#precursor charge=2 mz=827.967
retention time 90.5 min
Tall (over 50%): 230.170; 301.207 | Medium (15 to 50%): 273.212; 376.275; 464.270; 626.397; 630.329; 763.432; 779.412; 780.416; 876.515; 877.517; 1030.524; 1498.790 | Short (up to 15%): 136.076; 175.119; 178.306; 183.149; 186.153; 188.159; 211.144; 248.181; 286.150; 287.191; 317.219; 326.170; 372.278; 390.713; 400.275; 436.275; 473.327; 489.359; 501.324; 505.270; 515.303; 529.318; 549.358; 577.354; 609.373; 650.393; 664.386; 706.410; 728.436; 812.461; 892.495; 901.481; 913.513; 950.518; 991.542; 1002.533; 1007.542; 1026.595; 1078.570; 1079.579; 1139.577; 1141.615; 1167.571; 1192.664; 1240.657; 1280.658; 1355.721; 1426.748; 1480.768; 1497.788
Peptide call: (tmt)-AYLSDLGGC(cam)IK(tmt)
Assignment confidence: 99%
Alternatives: n/a
Formula: C68[13C]8H125N15[15N]2O21S
Intensity explained: 52%
Source protein: Aldehyde dehydrogenase 1A1 (Aldh1a1, P24549)
Position in protein: 118-128
Organism: Mus musculus
Observed mass: 1653.919 Da
Explained peaks:
mz,ion
136.08,imm. Y
230.17,tag ion
273.21,a1+
301.21,b1+
376.28,y1+
436.28,a2+
464.27,b2+
489.36,y2+
549.36,a3+
577.35,b3+
664.39,b4+
706.41,y4+
763.43,y5+
779.41,b5+
876.52,y6+
877.52,y6+ 13C
892.50,b6+
991.54,y7+
1078.57,y8+

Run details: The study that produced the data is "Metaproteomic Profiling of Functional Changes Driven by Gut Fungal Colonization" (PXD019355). This sample is of Mus musculus origin. Sample details: material: jejunal tissue. The sample was digested using trypsin. Instrument and fragmentation method: Orbitrap Fusion Lumos, HCD.